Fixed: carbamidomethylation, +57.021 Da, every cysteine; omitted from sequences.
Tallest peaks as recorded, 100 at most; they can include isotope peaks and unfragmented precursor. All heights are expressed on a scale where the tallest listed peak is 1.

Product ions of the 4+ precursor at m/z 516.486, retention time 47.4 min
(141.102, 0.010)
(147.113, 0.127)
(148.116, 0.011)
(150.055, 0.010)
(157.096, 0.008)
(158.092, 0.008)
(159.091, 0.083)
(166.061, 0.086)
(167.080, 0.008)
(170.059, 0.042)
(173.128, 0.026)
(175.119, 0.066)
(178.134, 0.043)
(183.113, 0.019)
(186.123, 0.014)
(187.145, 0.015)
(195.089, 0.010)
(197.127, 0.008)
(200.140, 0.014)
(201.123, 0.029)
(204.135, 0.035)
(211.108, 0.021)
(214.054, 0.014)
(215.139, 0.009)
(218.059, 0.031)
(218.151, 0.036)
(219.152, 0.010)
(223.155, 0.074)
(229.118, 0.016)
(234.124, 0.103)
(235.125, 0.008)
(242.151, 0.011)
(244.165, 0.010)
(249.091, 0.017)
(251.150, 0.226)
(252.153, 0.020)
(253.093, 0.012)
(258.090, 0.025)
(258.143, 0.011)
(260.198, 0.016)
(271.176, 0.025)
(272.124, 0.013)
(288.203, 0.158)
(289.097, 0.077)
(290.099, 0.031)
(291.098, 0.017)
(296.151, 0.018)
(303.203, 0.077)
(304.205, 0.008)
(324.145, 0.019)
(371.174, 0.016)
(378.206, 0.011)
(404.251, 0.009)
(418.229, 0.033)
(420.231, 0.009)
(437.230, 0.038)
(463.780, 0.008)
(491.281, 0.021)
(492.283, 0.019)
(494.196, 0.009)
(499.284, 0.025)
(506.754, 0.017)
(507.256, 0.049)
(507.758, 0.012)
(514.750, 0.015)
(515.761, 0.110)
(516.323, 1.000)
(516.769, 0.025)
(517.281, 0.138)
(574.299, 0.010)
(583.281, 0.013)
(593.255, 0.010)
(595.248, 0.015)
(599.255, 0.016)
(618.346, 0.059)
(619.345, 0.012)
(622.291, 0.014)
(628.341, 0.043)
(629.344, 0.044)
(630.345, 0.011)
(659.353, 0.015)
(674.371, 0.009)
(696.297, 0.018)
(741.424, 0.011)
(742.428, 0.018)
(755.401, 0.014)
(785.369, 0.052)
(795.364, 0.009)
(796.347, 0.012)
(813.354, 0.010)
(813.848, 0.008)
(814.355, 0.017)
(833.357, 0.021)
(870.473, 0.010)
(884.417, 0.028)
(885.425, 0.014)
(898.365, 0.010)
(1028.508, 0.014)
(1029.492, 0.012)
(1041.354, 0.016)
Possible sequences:
  LHWGSSDDHGSEHTVDGVK | 0.99
Modifications: none; Molecular formula: C87H127N27O32; Intensity explained: 24%; Bond coverage: 9 of 18; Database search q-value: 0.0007; Stretches of unproven order: L1-H2, G4-D8, G10-E12, T14-V15, G17-V18
Identified fragments:
y1	147.113
y3	303.203
y4	418.229
y6	618.346
y7	755.401
y7²⁺	378.206
y10	1028.508
y10²⁺	514.750
y11²⁺	583.281
b2	251.150
b3	437.230
b8	898.365
y5-H2O	499.284
b15-H2O²⁺	814.355
a2	223.155
int VDG	272.124
int SSD	290.099
imm W	159.091
y1+i	148.116
b2+i	252.153
y3+i	304.205
y6+i	619.345

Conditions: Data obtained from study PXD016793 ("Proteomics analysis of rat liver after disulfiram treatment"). Species: Rattus norvegicus. The sample: strain: Sprague-Dawley; material: liver; treatment: none (standard diet alone); dose: 0 mg/kg body weight; medium: standard diet; time: 12 weeks. The digestion used trypsin. MS2 spectra: HCD, acquired on Q Exactive.